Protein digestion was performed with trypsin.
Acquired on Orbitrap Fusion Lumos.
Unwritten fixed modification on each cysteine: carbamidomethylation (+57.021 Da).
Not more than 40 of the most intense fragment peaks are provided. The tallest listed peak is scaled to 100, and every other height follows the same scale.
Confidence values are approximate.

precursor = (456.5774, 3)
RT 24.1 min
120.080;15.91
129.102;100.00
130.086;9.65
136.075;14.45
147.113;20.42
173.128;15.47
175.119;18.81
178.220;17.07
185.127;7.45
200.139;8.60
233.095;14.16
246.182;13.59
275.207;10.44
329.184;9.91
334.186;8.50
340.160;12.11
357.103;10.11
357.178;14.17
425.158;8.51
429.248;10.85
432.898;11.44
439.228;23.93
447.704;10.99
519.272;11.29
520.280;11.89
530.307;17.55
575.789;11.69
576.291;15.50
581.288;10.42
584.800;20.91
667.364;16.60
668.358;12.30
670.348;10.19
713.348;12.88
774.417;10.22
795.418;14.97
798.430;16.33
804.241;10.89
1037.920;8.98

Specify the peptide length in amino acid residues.
Number of residues: 11.

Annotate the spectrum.
m/z 175.119: y1
m/z 200.139: b2
m/z 329.184: b3
m/z 334.186: y5(2+)
m/z 432.898: y10(3+)
m/z 520.280: y8(2+)
m/z 530.307: y4
m/z 575.789: y9-H2O(2+)
m/z 576.291: y9-NH3(2+)
m/z 584.800: y9(2+)
m/z 667.364: y5
m/z 795.418: y6

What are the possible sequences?
AKEMLQHNQLR (prob. 99%)